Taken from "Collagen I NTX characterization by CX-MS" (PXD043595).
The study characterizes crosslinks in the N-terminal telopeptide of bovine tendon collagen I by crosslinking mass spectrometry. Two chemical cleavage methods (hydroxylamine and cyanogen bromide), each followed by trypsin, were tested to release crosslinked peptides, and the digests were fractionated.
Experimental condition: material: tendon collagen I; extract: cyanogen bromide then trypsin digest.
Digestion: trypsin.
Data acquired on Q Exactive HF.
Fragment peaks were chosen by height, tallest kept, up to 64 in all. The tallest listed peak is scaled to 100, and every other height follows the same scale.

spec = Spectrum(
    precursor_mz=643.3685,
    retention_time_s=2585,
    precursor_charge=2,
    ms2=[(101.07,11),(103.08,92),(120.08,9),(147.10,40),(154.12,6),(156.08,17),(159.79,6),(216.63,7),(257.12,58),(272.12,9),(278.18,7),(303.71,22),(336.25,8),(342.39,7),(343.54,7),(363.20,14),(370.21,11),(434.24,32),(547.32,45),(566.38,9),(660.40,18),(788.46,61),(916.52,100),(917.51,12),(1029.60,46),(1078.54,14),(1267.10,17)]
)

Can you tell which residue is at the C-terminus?
The residue is arginine (R).

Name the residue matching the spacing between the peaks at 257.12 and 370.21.
Taking the difference yields 113.09, in agreement with leucine or isoleucine (L/I), residue mass 113.08.

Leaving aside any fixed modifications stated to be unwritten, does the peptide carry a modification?
Modifications to report: none.

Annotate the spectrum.
- 363.20: y3 +STR
- 434.24: y4 +A
- 547.32: y5 +L
- 660.40: y6 +L
- 788.46: y7 +Q
- 916.52: y8 +Q
- 1029.60: y9 +I
- 257.12: b3 +AGQ
- 370.21: b4 +I
- 101.07: a2

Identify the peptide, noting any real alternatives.
AGQIQQLLASTR [good, 90%]